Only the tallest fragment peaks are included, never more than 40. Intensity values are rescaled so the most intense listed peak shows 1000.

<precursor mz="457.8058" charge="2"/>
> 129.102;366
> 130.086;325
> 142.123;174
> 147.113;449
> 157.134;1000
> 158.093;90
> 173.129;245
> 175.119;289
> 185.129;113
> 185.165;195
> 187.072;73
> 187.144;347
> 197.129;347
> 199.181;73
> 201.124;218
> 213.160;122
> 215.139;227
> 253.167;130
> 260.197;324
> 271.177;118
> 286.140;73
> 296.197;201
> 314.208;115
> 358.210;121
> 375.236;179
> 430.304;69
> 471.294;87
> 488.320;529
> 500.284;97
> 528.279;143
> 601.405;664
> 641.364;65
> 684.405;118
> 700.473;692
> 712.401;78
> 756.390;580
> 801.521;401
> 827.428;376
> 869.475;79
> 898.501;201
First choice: ITVIISLR
Posterior probability: 50%
Not ruled out: ITVILSLR (prob. 50%)
Neutral mass: 913.597 Da
What each peak is, taking the likeliest candidate:
175.119 → y1
375.236 → y3
488.320 → y4
601.405 → y5
700.473 → y6
801.521 → y7
215.139 → b2
314.208 → b3
158.093 → y1-NH3
271.177 → y2-NH3
358.210 → y3-NH3
471.294 → y4-NH3
197.129 → b2-H2O
296.197 → b3-H2O
187.144 → a2
173.129 → int. TV-CO
185.165 → int. VI-CO
201.124 → int. TV
213.160 → int. VI

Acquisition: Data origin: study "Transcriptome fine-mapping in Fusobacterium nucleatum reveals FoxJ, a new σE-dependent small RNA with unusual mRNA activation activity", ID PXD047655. The sample was prepared from Fusobacterium nucleatum subsp. nucleatum ATCC 23726. Experimental condition: strain: ATCC 23726; material: cells; genome: NZ_CP028109.1. Proteins were digested with trypsin. The instrument in this experiment was Orbitrap Fusion; ions were fragmented by HCD.